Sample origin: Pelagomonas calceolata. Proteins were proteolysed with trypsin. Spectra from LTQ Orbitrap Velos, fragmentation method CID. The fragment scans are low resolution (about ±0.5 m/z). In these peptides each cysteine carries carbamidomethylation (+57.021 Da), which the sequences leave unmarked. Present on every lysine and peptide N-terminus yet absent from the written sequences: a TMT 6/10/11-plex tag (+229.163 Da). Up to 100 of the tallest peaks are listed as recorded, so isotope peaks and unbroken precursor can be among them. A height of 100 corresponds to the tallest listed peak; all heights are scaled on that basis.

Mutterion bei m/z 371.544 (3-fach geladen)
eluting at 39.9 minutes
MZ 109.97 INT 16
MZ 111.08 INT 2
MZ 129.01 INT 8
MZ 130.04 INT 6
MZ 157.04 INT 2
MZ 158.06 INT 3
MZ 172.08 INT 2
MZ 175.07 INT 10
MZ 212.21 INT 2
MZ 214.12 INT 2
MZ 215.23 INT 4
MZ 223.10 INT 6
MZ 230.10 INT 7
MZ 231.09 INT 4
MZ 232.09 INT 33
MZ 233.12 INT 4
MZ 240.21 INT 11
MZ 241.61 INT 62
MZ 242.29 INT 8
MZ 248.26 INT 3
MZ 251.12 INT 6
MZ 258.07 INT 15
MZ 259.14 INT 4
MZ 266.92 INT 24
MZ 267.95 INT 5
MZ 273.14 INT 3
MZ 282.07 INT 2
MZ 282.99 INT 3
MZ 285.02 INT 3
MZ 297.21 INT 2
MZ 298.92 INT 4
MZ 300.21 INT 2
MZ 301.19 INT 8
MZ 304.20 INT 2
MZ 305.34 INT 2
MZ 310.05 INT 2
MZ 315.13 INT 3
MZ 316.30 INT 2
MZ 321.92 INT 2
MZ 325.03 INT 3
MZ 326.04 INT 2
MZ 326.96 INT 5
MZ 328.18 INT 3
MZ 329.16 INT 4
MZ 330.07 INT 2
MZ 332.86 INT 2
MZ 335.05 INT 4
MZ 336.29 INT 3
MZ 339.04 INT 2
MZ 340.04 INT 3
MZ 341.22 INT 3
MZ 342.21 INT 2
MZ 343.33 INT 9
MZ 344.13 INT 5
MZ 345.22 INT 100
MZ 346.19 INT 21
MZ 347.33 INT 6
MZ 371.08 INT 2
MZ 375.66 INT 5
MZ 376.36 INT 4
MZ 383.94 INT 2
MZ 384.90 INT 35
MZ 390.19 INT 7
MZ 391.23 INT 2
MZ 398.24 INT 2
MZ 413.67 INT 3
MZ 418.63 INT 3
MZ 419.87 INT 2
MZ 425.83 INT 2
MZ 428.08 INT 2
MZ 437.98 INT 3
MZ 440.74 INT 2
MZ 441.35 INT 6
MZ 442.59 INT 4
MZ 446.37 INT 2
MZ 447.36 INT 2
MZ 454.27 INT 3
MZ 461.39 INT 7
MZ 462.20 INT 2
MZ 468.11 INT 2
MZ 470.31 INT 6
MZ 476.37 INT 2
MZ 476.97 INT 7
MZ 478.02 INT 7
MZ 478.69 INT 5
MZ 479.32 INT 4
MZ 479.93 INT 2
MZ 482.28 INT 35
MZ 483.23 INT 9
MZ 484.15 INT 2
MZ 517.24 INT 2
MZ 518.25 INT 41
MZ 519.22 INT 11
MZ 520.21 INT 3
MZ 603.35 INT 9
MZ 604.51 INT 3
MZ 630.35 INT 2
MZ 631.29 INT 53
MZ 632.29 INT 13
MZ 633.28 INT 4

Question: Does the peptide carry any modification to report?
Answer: No, none to report.

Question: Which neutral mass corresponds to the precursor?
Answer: Take the m/z, subtract 1.00728, multiply what remains by 3, and you get 1111.610 Da.

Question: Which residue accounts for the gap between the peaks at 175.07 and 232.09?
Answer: The interval measures 57.02 and matches glycine (G), residue mass 57.02.

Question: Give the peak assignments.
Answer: 175.07 y1 | 232.09 y2 | 345.22 y3 | 482.28 y4 | 241.61 y4^2 | 390.19 b1 | 518.25 b3 | 631.29 b4 | 384.90 b5^2 | 109.97 Imm-H | 391.23 b1 13C | 483.23 y4 13C | 519.22 b3 13C | 632.29 b4 13C

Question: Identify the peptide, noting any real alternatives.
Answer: CAGLHIGR [high]

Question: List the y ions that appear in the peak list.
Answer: y1, y2, y3 and y4.

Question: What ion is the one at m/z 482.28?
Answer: That peak, m/z 482.28, is y4: the last 4 residues (HIGR), charge 1+.

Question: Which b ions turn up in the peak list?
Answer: b1, b3, b4 and b5.